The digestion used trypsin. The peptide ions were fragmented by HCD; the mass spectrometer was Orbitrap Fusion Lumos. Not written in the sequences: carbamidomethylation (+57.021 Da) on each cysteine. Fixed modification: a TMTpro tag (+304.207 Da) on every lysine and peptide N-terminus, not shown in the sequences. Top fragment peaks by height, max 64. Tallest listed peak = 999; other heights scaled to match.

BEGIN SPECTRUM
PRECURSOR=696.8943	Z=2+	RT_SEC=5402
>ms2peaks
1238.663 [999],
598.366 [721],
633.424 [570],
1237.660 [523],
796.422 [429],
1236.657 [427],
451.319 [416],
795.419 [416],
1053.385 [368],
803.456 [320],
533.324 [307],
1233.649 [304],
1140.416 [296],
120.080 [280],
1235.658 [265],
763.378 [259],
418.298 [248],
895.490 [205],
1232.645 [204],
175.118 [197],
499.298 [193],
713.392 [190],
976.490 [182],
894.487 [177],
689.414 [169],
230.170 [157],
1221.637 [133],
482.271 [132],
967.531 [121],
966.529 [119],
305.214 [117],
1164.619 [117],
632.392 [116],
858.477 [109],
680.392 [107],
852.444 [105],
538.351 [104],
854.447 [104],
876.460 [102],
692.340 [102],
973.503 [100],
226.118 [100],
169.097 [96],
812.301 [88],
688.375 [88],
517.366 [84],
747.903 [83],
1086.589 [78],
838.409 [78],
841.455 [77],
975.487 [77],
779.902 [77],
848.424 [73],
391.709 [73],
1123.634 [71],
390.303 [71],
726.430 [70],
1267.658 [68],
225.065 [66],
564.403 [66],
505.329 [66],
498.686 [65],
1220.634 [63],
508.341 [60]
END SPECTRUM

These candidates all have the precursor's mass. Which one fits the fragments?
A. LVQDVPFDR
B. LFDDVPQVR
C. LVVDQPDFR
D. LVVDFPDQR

B
Ion types: b and y; matched: 4 for A, 9 for B, 4 for C and 4 for D.

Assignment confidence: 99%
Fragment annotation: [(120.080, "Imm-F"), (175.118, "y1"), (305.214, "cleaved tag"), (390.303, "a1"), (418.298, "b1"), (482.271, "y4-NH3"), (499.298, "y4"), (598.366, "y5"), (680.392, "b3"), (688.375, "prec-NH3(2+)"), (713.392, "y6"), (795.419, "b4"), (796.422, "b4 M+1"), (894.487, "b5"), (975.487, "y8")]